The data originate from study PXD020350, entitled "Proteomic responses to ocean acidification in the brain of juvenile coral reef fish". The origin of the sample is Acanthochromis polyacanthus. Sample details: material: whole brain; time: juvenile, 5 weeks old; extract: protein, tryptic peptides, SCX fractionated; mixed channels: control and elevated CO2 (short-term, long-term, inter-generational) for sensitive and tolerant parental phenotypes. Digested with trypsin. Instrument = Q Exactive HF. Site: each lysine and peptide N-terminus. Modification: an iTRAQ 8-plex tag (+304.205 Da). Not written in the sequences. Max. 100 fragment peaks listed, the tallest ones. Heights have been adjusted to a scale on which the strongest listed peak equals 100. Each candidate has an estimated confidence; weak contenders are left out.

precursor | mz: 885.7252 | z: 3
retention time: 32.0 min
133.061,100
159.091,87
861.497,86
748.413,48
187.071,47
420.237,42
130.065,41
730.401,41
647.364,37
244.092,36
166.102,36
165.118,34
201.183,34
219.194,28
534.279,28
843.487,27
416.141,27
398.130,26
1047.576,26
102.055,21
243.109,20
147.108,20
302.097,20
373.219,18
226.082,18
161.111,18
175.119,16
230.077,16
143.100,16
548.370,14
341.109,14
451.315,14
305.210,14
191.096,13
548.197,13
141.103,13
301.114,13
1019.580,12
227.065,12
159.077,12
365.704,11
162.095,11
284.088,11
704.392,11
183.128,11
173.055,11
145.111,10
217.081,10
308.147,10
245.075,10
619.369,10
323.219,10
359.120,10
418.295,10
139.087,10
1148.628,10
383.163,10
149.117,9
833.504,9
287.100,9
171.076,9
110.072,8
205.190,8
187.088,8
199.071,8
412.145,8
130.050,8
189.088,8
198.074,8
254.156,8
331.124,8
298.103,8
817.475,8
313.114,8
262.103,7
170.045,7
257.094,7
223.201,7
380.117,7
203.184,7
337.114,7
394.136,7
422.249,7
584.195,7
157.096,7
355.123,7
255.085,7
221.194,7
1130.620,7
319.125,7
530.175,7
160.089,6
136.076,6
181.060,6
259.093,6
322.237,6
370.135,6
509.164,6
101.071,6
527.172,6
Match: DNLTLWTSENQADEGEGGDGEN - almost certain
Modifications: only the fixed ones
Theoretical neutral mass: 2654.1523 Da
Precursor error: +0.6 ppm
Matched intensity: 56%
Cleavages seen: 11 of 21
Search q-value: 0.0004
Taxon: Acanthochromis polyacanthus
Explained peaks:
- 133.061: y1
- 262.103: y2
- 319.125: y3
- 548.197: y6
- 420.237: b1
- 534.279: b2
- 647.364: b3
- 748.413: b4
- 861.497: b5
- 1047.576: b6
- 1148.628: b7
- 244.092: y2-H2O
- 245.075: y2-NH3
- 301.114: y3-H2O
- 302.097: y3-NH3
- 416.141: y4-H2O
- 730.401: b4-H2O
- 843.487: b5-H2O
- 1130.620: b7-H2O
- 619.369: a3
- 833.504: a5
- 1019.580: a6
- 159.077: AD-CO internal
- 171.076: TS-H2O internal
- 173.055: GD internal
- 187.071: AD internal
- 189.088: TS internal
- 199.071: SE-H2O internal
- 217.081: SE internal
- 230.077: GGD internal
- 243.109: NQ internal
- 287.100: GGDG internal
- 313.114: SEN-H2O internal
- 331.124: SEN internal
- 359.120: EGGD internal
- 101.071: Q immonium
- 102.055: E immonium
- 159.091: W immonium
- 305.210: intact tag